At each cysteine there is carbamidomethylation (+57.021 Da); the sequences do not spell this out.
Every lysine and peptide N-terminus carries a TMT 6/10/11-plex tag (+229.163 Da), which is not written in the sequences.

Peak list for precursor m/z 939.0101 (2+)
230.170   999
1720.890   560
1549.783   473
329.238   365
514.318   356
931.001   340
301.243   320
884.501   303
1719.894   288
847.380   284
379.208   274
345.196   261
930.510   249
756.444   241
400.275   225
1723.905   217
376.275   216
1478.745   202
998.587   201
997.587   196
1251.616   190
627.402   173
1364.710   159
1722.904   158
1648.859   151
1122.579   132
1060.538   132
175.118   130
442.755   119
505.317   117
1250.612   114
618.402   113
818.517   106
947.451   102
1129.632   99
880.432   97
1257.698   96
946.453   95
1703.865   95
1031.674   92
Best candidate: VANLEQLMQLEFGR
Match probability: 99%
Chemical formula: C80[13C]4H138N21[15N]O24S
Matched intensity: 44%
Bonds covered: 9 of 13
Species: Felis catus
Order not fixed by the main ion series: M8-E11, F12-G13
Labelled peaks:
175.118 y1
230.170 intact tag
301.243 a1
329.238 b1
379.208 y3
400.275 b2
514.318 b3
627.402 b4
756.444 b5
880.432 y7
884.501 b6
997.587 b7
998.587 b7 M+1
1250.612 y10

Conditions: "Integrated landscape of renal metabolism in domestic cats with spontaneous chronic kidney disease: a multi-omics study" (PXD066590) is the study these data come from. Source species: Felis catus. Digest: trypsin. The mass spectrometer was Orbitrap Fusion Lumos.